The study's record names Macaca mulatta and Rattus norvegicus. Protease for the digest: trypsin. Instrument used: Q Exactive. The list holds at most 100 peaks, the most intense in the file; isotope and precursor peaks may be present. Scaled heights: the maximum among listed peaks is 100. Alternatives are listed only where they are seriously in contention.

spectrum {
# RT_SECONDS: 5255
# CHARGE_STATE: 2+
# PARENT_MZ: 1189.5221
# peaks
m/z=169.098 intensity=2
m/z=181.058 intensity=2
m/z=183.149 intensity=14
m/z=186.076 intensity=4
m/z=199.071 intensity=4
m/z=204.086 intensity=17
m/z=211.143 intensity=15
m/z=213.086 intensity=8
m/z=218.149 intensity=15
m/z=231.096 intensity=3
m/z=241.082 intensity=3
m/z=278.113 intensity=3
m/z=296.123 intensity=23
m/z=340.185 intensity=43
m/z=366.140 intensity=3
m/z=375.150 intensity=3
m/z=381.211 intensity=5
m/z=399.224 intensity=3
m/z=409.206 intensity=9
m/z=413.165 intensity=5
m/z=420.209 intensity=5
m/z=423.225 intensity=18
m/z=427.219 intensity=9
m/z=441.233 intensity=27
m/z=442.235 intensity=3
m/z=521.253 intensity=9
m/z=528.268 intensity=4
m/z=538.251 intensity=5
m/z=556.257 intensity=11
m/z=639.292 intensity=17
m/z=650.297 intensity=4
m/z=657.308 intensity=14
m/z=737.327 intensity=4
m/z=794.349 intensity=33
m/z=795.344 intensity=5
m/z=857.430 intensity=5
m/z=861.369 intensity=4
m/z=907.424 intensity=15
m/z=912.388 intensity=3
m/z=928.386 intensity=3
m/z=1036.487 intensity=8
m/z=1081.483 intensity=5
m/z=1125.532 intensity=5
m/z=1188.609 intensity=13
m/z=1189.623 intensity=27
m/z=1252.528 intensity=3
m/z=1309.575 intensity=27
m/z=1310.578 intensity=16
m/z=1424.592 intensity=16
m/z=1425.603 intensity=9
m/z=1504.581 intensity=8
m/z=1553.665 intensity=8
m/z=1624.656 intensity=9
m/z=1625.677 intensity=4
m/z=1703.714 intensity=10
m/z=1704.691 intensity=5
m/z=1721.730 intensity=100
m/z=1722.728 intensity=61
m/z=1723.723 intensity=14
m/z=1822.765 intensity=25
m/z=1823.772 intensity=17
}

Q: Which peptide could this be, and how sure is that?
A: ESPLQ[+0.9840]TPAEDGSEELGSETSDAK, 0.99

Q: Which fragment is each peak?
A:
1721.730: y17
1722.728: y17 13C
340.185: int(PLQ[+0.9840])
794.349: y8
1309.575: y13
441.233: int(PLQ[+0.9840]T)
1822.765: y18
296.123: b3-H2O
1823.772: y18 13C
639.292: b6-H2O
1424.592: y14
1310.578: y13 13C
907.424: y9
218.149: y2
211.143: int(PL)
1723.723: y17 13C2
183.149: int(PL-CO)
657.308: b6
556.257: b5
1703.714: y17-H2O
1425.603: y14 13C
1624.656: y16
427.219: b4
521.253: y5
409.206: b4-H2O
1553.665: y15
213.086: int(Q[+0.9840]T-H2O)
1036.487: y10
1081.483: y21(2+)
538.251: b5-H2O
1704.691: y17-NH3
413.165: int(PAED)
420.209: y4
861.369: y17(2+)
650.297: y6
528.268: a5
737.327: y7
199.071: b2-H2O
442.235: int(PLQ[+0.9840]T) 13C
1252.528: y12
375.150: int(GSET)
231.096: int(Q[+0.9840]T)
399.224: a4
169.098: int(PA)

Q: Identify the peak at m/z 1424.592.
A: That peak, m/z 1424.592, is y14: the last 14 residues (DGSEELGSETSDAK), charge 1+.

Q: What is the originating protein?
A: Microtubule-associated protein tau (MAPT, P57786, Macaca mulatta), residues 45 to 67; the same sequence is also encoded elsewhere (other genes: 1).

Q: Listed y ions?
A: y2, y4, y5, y6, y7, y8, y9, y10, y12, y13, y14, y15, y16, y17, y18 and y21.